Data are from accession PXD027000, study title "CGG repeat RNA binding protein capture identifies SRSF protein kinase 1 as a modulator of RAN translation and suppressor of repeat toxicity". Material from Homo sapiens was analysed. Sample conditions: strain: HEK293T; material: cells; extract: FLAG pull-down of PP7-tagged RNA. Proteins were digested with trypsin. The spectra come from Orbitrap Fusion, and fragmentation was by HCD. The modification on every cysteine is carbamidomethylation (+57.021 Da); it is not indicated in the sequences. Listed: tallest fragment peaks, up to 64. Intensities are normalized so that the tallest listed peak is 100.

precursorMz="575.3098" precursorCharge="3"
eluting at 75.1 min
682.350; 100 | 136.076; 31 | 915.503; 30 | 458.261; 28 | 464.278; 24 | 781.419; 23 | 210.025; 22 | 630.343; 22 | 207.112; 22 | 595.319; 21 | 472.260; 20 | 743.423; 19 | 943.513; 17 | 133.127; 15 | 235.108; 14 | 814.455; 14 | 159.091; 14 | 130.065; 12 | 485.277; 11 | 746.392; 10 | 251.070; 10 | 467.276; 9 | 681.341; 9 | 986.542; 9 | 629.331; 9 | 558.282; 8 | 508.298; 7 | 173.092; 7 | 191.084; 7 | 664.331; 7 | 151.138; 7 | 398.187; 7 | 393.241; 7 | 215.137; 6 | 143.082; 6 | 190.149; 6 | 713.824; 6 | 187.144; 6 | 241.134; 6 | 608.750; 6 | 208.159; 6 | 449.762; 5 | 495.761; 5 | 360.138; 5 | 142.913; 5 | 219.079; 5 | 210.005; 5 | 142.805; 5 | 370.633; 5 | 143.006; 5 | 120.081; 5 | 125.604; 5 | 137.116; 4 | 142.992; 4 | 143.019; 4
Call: LK(+4.03)HYGPGWVSMANAGK(+4.03)
Conf.: 90%
Competing matches: none in contention
Modified residues: a SILAC label on K2 and a SILAC label on K16; Calculated mass: 1722.9116 Da; Precursor mass error: -2.3 ppm; Source protein: Peptidyl-prolyl cis-trans isomerase B (PPIB, P23284); Taxon: Homo sapiens; Order taken from the database: L1-W8, N13-A14
Annotated peaks: {"y1-18": 133.127, "Y immonium": 136.076, "y1": 151.138, "W immonium": 159.091, "y2-18": 190.149, "y2": 208.159, "y4": 393.241, "y5": 464.278, "b8^2": 472.260, "y6": 595.319, "y7": 682.350, "y8": 781.419, "b8": 943.513}